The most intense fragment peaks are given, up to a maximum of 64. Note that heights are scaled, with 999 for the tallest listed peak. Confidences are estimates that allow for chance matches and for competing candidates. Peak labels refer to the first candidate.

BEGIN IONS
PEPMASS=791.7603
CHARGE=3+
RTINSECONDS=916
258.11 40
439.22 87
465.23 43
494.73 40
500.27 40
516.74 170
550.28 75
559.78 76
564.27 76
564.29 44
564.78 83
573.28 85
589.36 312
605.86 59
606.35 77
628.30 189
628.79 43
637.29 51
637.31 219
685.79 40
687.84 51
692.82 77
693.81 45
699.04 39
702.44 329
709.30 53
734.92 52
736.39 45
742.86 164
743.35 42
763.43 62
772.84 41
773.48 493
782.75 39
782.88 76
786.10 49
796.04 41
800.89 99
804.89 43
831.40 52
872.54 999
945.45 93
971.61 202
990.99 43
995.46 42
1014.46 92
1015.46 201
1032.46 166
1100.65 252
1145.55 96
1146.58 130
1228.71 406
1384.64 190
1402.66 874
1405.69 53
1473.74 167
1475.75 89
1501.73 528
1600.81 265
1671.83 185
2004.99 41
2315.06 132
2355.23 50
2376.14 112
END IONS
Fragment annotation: 589.36 is y5, 702.44 is y6 +I, 773.48 is y7 +A, 872.54 is y8 +V, 971.61 is y9 +V, 1100.65 is y10 +E, 1228.71 is y11 +Q, 831.40 is b7, 945.45 is b8 +N, 1032.46 is b9 +S, 516.74 is b9++, 1145.55 is b10 +L, 573.28 is b10++, 637.31 is b11++ +Q, 1402.66 is b12 +E, 1501.73 is b13 +V, 1600.81 is b14 +V, 800.89 is b14++, 1671.83 is b15 +A, 605.86 is y11-H2O++, 606.35 is y11-NH3++, 763.43 is y14-NH3++, 1014.46 is b9-H2O, 1015.46 is b9-NH3, 564.27 is b10-H2O++, 564.78 is b10-NH3++, 628.30 is b11-H2O++, 628.79 is b11-NH3++, 1384.64 is b12-H2O, 692.82 is b12-H2O++, 742.86 is b13-NH3++, 258.11 is internal-QE
Interpretation: RTQSTQENSLQEVVAIDTLLK
Certainty: 99%
Chemical formula: C100H173N29O37 | Theoretical neutral mass: 2372.2547 Da | Mass error: +1.8 ppm | Intensity explained: 78% | Bond coverage: 10 of 20 | Species: Saccharomyces cerevisiae | Residues whose order the peaks leave open: R1-E7, D17-K21

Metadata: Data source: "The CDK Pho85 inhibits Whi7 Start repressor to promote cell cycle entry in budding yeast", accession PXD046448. This sample is of Saccharomyces cerevisiae origin. The sample: genotype: wild type. The proteins had been digested by trypsin.